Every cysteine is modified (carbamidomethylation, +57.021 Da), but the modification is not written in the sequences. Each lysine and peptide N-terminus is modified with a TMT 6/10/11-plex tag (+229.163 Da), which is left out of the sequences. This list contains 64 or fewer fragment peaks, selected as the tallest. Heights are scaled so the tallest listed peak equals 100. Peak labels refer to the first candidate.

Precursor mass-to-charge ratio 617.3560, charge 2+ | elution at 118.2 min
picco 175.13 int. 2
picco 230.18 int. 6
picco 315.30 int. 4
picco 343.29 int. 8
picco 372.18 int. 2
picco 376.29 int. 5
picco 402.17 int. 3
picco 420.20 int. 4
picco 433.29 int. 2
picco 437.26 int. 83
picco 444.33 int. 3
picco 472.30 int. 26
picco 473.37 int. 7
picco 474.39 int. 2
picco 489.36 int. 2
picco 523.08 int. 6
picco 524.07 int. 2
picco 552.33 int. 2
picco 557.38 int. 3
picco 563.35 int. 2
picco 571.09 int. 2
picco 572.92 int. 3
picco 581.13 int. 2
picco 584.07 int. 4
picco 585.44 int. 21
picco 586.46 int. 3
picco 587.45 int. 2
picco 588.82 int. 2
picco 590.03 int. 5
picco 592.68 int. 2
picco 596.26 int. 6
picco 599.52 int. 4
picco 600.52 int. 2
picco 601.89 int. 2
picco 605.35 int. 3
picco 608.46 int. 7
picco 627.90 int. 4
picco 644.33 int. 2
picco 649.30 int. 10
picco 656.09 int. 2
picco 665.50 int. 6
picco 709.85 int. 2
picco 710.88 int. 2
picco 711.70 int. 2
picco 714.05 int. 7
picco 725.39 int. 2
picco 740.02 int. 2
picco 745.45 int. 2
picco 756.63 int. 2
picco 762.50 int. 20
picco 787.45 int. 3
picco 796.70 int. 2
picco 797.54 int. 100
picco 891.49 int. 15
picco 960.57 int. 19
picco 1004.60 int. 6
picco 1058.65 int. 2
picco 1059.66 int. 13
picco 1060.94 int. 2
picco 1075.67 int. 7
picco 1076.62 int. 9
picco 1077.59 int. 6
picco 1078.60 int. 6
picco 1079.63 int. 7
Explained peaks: 175.13: y1; 437.26: y3; 649.30: y5; 762.50: y6; 891.49: y7; 343.29: b1; 472.30: b2; 585.44: b3; 797.54: b5; 960.57: b6; 1059.66: b7; 420.20: y3-NH3; 315.30: a1; 444.33: a2; 557.38: a3; 608.46: p-H2O 2+; 473.37: b2 13C; 586.46: b3 13C
Proposed peptide: LELPDYVR
Confidence: 99%
Other possibilities: none
Modifications: only the fixed ones | Formula: C54[13C]4H93N12[15N]O16 | Monoisotopic mass: 1232.6968 Da | Error: +0.5 ppm | Intensity explained: 69% | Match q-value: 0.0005 | Protein: FIGNL1-interacting regulator of recombination and mitosis (FIRRM, Q9NSG2) | Species: Homo sapiens

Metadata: Species of origin: Homo sapiens. The protease here was trypsin. The peptide ions were fragmented by CID; the mass spectrometer was Orbitrap Fusion Lumos. The fragment scans are low resolution (about ±0.5 m/z).